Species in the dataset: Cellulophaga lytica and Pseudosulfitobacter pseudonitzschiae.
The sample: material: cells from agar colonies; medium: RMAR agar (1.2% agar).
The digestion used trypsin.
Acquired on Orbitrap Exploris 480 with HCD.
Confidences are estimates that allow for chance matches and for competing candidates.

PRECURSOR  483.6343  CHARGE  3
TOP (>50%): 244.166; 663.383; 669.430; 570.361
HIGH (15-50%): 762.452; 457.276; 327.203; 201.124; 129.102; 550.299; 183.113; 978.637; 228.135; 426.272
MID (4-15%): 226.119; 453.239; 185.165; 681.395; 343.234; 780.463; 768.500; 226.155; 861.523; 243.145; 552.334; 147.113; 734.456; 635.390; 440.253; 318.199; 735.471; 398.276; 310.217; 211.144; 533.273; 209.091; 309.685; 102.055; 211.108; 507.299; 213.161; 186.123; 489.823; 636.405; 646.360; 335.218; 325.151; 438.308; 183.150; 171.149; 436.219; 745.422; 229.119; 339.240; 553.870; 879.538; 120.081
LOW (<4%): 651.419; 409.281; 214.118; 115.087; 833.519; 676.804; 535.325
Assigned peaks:
m/z 102.055: a1
m/z 129.102: y1-18
m/z 147.113: y1
m/z 183.150: internal-PL-28
m/z 185.165: internal-LV-28
m/z 186.123: internal-VN-28
m/z 201.124: a2
m/z 211.108: b2-18
m/z 211.144: internal-PL
m/z 213.161: internal-LV
m/z 214.118: internal-VN
m/z 226.155: y2-18
m/z 228.135: internal-IN
m/z 229.119: b2
m/z 243.145: internal-NK
m/z 244.166: y2
m/z 325.151: b3-18
m/z 327.203: internal-VIN
m/z 335.218: y6^2
m/z 339.240: internal-KPL
m/z 343.234: y3
m/z 409.281: internal-PLVV
m/z 426.272: internal-VVIN
m/z 438.308: internal-KPLV
m/z 440.253: y4-17
m/z 457.276: y4
m/z 489.823: y9^2
m/z 550.299: b5-18
m/z 553.870: y10^2
m/z 570.361: y5
m/z 636.405: internal-PLVVIN
m/z 663.383: b6-18
m/z 669.430: y6
m/z 681.395: b6
m/z 762.452: b7-18
m/z 768.500: y7
m/z 780.463: b7
m/z 861.523: b8-18
m/z 879.538: b8
m/z 978.637: y9
Proposed peptide: EVNKPLVVINVPK
Conf.: 99%
Molecular formula: C67H117N17O18
Calculated mass: 1447.8762 Da
Precursor error: +3.3 ppm
Bond coverage: 10 of 12
From protein: Deacetylase PdaC domain-containing protein (Celly_1064, F0RET8)
Protein positions: 35-47
Precursor neutral mass: 1447.881 Da
Order not fixed by the main ion series: E1-V2, P5-L6